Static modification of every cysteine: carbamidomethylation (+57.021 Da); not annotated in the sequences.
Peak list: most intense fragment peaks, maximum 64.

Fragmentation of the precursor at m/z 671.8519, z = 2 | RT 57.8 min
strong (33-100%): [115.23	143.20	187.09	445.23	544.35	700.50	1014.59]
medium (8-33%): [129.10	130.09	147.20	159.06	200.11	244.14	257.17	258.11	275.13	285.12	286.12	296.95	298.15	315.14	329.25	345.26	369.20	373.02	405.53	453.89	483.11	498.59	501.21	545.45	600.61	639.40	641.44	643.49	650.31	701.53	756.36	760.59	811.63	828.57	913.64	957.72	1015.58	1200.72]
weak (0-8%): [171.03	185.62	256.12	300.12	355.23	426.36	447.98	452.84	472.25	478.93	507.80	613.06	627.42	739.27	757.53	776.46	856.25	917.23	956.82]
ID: [Carbamyl]-VGEGEQGVVGLQK
Certainty: 75%
Observed mass: 1341.689 Da
Fragment annotation:
147.20 y1
275.13 y2
445.23 y4
544.35 y5
643.49 y6
700.50 y7
828.57 y8
957.72 y9
1014.59 y10
507.80 y10^2+
1200.72 y12
143.20 b1
200.11 b2
329.25 b3
129.10 y1-H2O
257.17 y2-H2O
258.11 y2-NH3
115.23 a1
545.45 y5 iso1
701.53 y7 iso1
1015.58 y10 iso1

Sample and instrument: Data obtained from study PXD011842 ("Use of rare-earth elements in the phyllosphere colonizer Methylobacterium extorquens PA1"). The sample originates from Methylorubrum extorquens PA1. The sample: strain: PA1; material: bacterial cells. The sample was digested using trypsin. Instrument: Orbitrap Fusion (fragmentation by HCD). Fragment m/z values are accurate only to about 0.5.